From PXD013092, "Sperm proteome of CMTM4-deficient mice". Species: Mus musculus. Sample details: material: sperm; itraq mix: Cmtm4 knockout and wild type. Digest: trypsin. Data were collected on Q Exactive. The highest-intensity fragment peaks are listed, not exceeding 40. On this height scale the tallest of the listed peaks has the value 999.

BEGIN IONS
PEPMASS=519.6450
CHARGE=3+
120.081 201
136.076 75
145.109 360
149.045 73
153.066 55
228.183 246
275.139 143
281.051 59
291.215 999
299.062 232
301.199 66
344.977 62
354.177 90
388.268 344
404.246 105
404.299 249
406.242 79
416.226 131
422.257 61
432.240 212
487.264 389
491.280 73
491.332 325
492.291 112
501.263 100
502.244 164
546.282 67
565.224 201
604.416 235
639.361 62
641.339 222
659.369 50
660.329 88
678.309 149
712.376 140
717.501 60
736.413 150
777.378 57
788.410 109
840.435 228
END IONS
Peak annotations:
- y_1, 291.215
- y_2, 404.299
- y_3, 491.332
- y_4, 604.416
- y_5, 717.501
- b_3, 416.226
- b_4, 487.264
- b_6, 641.339
- b_7, 712.376
- b_8, 840.435
- int. PGAQ, 354.177
- intact tag, 145.109
Best hit: [iTRAQ4plex]-N[Deamidated]GVAPGAQILSIK[iTRAQ4plex]
Probability: 95%
Other candidates: none
Elemental formula: C64[13C]6H121N17[15N]2O20 | Mass error: -2.9 ppm | Intensity explained: 50% | Cleavages seen: 9 of 12 | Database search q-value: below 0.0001 | Neutral mass: 1555.913 Da | Residues whose order the peaks leave open: N1-V3, P5-G6